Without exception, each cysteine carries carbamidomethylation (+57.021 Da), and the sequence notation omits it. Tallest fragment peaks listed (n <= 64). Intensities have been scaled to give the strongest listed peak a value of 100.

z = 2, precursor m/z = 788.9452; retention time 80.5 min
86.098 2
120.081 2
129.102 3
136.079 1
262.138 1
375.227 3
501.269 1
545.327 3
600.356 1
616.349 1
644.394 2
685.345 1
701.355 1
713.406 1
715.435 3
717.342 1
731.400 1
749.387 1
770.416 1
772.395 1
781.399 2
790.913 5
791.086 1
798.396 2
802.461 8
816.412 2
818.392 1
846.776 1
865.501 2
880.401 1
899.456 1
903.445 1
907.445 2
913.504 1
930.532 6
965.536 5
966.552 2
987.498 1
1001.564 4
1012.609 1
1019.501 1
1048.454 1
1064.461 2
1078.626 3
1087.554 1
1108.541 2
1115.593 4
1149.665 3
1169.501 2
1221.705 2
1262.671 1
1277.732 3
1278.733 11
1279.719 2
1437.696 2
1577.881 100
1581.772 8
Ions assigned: y9 = 965.54, y10 = 1078.63, y11 = 1149.67, y13 = 1277.73, b8 = 713.41, immonium L/I = 86.10, immonium F = 120.08
Hits:
1) GNKGAALTTFISLAGR | 90%
PTMs: none; Elemental formula: C69H117N21O21; Monoisotopic mass: 1575.8733 Da; Cleavages seen: 5 of 15; Neutral mass: 1575.876 Da

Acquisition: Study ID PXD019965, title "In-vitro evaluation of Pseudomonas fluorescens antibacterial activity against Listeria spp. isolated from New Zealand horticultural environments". The sample analysed here came from Pseudomonas fluorescens. Proteolysis was carried out with trypsin. The measurements were made on TripleTOF 6600.